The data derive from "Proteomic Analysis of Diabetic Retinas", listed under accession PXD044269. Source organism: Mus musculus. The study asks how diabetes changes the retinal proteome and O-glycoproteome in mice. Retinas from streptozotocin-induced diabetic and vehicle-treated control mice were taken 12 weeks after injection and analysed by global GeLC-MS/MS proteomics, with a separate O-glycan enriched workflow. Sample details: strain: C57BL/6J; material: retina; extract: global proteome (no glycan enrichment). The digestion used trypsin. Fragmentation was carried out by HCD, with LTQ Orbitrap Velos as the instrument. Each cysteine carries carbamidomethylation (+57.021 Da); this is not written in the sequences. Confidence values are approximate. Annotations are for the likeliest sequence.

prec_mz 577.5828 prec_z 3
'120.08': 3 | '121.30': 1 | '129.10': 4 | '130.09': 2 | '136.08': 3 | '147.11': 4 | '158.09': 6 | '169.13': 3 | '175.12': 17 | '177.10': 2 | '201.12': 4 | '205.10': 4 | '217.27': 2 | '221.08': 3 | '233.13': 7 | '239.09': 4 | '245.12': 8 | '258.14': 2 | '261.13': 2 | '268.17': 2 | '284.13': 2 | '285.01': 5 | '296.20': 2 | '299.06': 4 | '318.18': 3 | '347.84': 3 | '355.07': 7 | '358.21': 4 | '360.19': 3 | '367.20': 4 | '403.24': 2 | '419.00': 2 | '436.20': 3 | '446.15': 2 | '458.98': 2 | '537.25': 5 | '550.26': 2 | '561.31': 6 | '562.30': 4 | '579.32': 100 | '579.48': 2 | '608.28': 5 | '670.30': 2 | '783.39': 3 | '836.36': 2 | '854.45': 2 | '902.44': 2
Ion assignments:
| m/z | ion |
|---|---|
| 158.09 | y1-NH3 |
| 175.12 | y1 |
| 233.13 | a2 |
| 261.13 | b2 |
| 296.20 | b3-CH4SO |
| 360.19 | b3 |
| 436.20 | y3 |
| 537.25 | y4 |
| 608.28 | y5 |
| 836.36 | y7 |
Rank 1: M[+15.9949]IVECVM[+15.9949]NNATCTR [high, 99%]
Mods: oxidation on M1 and oxidation on M7 | Cleavages seen: 7 of 13 | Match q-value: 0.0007 | From protein: Fatty acid-binding protein 5 (Fabp5, Q05816) | Location: 116-129 | Order not shown by the fragments: M1-I2, E4-M7, C12-T13